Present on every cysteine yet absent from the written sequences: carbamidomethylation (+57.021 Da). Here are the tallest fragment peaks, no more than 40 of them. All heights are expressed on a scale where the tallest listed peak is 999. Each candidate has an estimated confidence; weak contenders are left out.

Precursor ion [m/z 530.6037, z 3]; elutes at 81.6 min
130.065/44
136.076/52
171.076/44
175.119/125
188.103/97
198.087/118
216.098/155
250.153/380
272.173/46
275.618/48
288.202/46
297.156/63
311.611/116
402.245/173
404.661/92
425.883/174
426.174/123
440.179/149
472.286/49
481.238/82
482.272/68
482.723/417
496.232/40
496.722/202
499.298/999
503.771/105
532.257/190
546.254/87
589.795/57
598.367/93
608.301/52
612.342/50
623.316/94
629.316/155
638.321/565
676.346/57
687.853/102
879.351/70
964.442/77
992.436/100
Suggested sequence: NTVPGDVSALVPGGIR plus a calcium ion in place of two protons (+37.947 Da), site not determined
Assignment confidence: 90%
Observed mass: 1588.789 Da
Explained peaks: 175.119 = y1+, 188.103 = a2+, 198.087 = b2-H2O+, 216.098 = b2+, 250.153 = y5++, 288.202 = y2+, 297.156 = b3-H2O+, 402.245 = y4+, 425.883 = y13+++, 482.272 = y5-NH3+, 499.298 = y5+, 589.795 = y12++, 598.367 = y6+, 629.316 = y13-H2O++, 638.321 = y13++, 687.853 = y14++, 879.351 = b9+, 964.442 = a10+, 992.436 = b10+

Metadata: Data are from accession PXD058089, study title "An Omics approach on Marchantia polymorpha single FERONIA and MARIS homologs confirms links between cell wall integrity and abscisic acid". Sample: Marchantia polymorpha. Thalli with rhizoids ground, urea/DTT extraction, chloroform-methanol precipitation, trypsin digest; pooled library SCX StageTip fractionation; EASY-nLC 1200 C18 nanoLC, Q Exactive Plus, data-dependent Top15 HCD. Experimental condition: run type: fraction series; material: thallus with rhizoids; pooled conditions: Tak-1, Tak-2, Mpfer-1, Mpmri-1; extract: strong cation exchange fractionation; fraction: SCX fraction 6. Peptides were produced with trypsin as the protease. Fragmentation was carried out by HCD, with Q Exactive Plus as the instrument.